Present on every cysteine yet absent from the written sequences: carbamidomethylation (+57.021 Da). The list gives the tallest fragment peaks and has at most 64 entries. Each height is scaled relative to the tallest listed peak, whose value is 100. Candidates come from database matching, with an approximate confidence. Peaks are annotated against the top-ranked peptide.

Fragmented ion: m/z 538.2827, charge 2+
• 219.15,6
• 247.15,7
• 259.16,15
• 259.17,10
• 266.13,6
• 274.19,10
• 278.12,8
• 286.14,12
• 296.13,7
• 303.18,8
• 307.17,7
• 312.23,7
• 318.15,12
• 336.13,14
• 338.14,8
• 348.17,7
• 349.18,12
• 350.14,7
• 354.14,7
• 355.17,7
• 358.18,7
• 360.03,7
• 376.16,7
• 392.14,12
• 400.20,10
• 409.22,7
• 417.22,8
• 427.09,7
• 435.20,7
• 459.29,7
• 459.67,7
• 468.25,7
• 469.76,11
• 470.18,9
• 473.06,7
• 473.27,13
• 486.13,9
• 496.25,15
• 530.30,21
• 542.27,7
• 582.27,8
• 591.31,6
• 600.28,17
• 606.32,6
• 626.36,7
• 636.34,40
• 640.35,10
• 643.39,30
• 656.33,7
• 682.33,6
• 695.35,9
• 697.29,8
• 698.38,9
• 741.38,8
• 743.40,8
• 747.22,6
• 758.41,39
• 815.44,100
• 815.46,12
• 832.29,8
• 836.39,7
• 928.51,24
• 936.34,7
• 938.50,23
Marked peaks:
  303.18 y2
  318.15 b3
  400.20 y3-17
  417.22 y3
  530.30 y4
  626.36 y5-17
  643.39 y5
  741.38 y6-17
  758.41 y6
  815.44 y7
  928.51 y8
Likeliest peptide: M[Oxidation]IGDLLNQR
Certainty: 99%
Modified residues: oxidation on M1
Calculated monoisotopic mass: 1074.5492 Da
Precursor mass error: +1.5 ppm
Explained intensity: 35%
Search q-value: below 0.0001
Neutral mass: 1074.551 Da
Order not fixed by the main ion series: Q8-R9

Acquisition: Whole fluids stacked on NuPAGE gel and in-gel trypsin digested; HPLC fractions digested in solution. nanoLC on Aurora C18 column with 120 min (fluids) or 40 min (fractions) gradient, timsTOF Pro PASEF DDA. The proteins were cleaved with trypsin. Acquisition instrument: timsTOF Pro.